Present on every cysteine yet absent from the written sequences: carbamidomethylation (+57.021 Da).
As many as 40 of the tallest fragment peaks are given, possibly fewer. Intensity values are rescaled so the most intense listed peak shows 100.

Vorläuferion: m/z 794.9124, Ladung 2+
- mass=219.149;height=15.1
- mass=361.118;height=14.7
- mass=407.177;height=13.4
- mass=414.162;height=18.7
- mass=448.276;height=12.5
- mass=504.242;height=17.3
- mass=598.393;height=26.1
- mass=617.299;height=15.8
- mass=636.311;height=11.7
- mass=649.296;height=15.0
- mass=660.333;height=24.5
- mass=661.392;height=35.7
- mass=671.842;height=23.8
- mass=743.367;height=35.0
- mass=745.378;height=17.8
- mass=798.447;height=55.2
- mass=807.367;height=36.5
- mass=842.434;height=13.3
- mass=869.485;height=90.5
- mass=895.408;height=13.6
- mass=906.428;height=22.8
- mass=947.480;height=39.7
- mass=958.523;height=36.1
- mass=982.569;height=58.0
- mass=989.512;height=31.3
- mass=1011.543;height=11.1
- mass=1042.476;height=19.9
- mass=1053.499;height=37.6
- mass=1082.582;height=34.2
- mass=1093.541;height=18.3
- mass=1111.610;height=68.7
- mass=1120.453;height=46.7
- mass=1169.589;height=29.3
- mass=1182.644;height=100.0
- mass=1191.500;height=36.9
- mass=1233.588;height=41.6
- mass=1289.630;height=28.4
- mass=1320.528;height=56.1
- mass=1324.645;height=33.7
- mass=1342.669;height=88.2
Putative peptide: VFCAEIAHNVSTLK (99%)
Monoisotopic mass: 1587.8079 Da
Intensity explained: 46%
Bond coverage: 10 of 13
From protein: 60S ribosomal protein L32 (PPAR00522_LOCUS6170, A0A7S0UUS7)
Location: 92-105
Residues whose order the peaks leave open: S11-K14
Annotated peaks: 1182.644 -> y11 | 869.485 -> y8 | 1342.669 -> y12 | 1111.610 -> y10 | 982.569 -> y9 | 798.447 -> y7 | 661.392 -> y6 | 671.842 -> y12²⁺ | 1042.476 -> b9 | 745.378 -> y13²⁺ | 219.149 -> a2 | 361.118 -> int. CAE | 407.177 -> b3 | 448.276 -> y4
Another precursor seems to contribute: KVVISAPSNDAPM(ox)FVM(ox)GVNNEK, charge 3, m/z 793.73; its peaks: 504.242 -> y4 | 598.393 -> b6 | 660.333 -> y6 | 807.367 -> y7 | 1011.543 -> b10 | 1053.499 -> y9 | 1082.582 -> b11

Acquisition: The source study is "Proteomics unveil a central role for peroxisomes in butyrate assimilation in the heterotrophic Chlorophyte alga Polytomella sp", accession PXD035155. Biological source: Polytomella sp. SAG 198.80. Conditions of this sample: strain: SAG 198.80; material: cells; medium: HAP medium with acetate (1 gC/L); time: exponential growth phase. Peptides were produced with trypsin as the protease. Recorded on Q Exactive HF.